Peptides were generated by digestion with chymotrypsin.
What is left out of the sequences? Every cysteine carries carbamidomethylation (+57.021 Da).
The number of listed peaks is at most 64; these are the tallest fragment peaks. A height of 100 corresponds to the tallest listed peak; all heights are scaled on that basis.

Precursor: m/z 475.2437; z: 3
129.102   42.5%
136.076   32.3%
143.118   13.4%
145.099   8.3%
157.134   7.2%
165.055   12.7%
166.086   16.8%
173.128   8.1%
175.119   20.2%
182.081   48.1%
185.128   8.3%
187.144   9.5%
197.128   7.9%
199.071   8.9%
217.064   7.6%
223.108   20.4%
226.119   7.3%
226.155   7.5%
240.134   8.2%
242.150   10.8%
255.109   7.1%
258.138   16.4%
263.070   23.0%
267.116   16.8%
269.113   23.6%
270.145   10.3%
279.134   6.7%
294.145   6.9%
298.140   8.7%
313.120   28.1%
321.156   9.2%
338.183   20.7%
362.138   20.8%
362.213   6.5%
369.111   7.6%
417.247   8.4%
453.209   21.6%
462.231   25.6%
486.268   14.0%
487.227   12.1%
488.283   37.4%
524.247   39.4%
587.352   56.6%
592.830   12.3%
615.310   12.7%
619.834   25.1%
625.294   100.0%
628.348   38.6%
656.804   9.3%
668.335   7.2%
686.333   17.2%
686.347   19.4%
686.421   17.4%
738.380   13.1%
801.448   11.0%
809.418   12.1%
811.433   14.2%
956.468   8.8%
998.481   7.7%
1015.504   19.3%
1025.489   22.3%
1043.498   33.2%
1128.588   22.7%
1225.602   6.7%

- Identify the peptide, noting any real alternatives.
  SKGNVEAITADRY, probability 0.98

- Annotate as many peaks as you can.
  imm Y 136.076
y1 182.081
y2-NH3 321.156
y2 338.183
y3 453.209
b5 486.268
y4 524.247
b6 615.310
y5 625.294
b7-H2O 668.335
b7 686.347
y6 738.380
y7 809.418